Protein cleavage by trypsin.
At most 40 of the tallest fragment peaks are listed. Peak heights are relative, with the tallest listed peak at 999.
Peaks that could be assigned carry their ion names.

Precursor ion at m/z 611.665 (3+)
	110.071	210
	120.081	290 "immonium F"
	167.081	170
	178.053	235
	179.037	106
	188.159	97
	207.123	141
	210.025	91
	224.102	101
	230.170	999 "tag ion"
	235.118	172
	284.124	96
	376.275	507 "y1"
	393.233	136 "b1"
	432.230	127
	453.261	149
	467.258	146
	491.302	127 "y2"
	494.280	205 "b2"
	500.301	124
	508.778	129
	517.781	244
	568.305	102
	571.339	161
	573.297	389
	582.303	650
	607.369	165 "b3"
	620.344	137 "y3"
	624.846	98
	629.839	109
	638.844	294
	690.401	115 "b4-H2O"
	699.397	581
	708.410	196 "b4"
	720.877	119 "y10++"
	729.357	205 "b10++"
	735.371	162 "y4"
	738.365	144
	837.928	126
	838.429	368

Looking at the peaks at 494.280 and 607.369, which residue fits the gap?
Measured gap 113.089 versus residue mass 113.084: a match to leucine or isoleucine (L/I).

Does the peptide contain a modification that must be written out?
Yes, the peptide bears a TMT 6/10/11-plex tag on the N-terminus and a TMT 6/10/11-plex tag on K11.

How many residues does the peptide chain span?
Peptide length = 11 residues.

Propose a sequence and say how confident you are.
* (+229.16)-YTITFSRDEDK(+229.16)	confident, 99%

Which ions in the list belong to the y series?
y1, y2, y3, y4 and y10.

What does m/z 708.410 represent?
You are looking at b4 at m/z 708.410, which corresponds to the first 4 residues (YTIT), charge 1+.

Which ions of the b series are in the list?
b1, b2, b3, b4 and b10.

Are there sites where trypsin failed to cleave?
Cleavage did not occur after R7; the total is 1.